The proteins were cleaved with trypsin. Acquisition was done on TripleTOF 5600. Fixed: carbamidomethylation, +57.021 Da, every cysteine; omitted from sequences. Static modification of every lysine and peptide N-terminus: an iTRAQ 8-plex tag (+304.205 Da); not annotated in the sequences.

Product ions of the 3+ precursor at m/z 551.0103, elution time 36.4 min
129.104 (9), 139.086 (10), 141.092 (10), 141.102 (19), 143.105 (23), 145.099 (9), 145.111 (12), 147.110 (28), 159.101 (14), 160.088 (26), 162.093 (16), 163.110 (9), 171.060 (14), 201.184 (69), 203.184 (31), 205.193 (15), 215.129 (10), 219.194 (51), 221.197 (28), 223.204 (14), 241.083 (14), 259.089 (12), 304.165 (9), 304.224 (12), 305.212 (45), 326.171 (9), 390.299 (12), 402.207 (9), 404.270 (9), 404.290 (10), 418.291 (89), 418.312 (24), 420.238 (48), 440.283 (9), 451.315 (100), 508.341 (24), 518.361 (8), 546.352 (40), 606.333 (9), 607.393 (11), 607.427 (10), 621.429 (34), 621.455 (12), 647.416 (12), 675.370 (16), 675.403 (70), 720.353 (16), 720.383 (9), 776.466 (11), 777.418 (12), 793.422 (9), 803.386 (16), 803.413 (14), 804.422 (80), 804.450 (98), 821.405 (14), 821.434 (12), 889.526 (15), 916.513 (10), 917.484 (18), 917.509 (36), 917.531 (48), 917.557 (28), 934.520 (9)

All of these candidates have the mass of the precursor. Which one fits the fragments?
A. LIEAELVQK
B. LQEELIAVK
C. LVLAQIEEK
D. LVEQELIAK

Option B: LQEELIAVK. Match counts for b and y ions: 2 for A, 7 for B, 2 for C and 2 for D.

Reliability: 98%
Assigned peaks: 451.315 = y(1); 621.429 = y(3); 418.291 = b(1); 546.352 = b(2); 675.403 = b(3); 804.450 = b(4); 917.531 = b(5); 390.299 = a(1); 518.361 = a(2); 647.416 = a(3)